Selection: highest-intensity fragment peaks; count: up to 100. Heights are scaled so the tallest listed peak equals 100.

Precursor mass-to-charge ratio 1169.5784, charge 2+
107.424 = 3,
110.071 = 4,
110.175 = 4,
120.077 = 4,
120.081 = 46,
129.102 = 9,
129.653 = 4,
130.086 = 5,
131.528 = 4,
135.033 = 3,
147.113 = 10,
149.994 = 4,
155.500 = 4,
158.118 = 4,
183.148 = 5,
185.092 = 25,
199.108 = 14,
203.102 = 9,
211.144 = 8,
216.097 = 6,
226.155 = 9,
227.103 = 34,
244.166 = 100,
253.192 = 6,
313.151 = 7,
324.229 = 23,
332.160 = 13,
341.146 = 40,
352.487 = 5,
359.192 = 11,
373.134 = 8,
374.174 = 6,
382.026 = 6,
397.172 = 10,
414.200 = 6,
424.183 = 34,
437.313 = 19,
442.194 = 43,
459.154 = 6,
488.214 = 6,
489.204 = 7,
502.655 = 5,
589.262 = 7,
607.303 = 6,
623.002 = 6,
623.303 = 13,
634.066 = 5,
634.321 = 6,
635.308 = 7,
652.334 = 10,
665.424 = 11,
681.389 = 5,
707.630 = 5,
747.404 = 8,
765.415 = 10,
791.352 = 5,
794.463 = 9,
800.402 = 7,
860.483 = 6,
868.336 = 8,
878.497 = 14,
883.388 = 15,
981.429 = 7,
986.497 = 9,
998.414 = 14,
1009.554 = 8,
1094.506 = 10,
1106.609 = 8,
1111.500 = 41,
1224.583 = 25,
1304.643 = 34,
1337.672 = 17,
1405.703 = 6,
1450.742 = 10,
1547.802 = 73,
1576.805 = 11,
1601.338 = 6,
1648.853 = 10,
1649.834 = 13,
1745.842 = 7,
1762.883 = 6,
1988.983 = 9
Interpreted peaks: y1 at 147.113 | y2 at 244.166 | y3 at 359.192 | y5 at 623.303 | y7 at 883.388 | y8 at 998.414 | y9 at 1111.500 | y10 at 1224.583 | y11 at 1337.672 | y12 at 1450.742 | y13 at 1547.802 | y14 at 1648.853 | y15 at 1762.883 | y17 at 1988.983 | b2 at 203.102 | b7 at 791.352 | y1-H2O at 129.102 | y1-NH3 at 130.086 | y2-H2O at 226.155 | b2-H2O at 185.092 | b3-H2O at 332.160 | int PI-CO at 183.148 | int TP at 199.108 | int PI at 211.144 | int NT at 216.097 | int PE at 227.103 | int NTP at 313.151 | int PIL at 324.229 | int PEN at 341.146 | int FPE at 374.174 | int PILI at 437.313 | int PENT at 442.194 | int FPEN at 488.214 | int LDEM at 489.204 | int PENTPI at 652.334 | int PILILD at 665.424 | immonium F at 120.081
First choice: TTFPENTPILILDEMTYDPK - confident, 99%
PTMs: none
Chemical formula: C106H164N22O35S
Calculated monoisotopic mass: 2337.1450 Da
Backbone bonds with an ion: 15 of 19
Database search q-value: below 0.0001
Precursor neutral mass: 2337.142 Da
Stretches of unproven order: P4-E5, E14-M15, T16-Y17

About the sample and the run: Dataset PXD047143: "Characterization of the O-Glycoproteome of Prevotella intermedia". Sample from Prevotella intermedia ATCC 25611 = DSM 20706. Sample details: strain: ATCC 25611. The proteins were cleaved with trypsin. Data were collected on Orbitrap Fusion Lumos.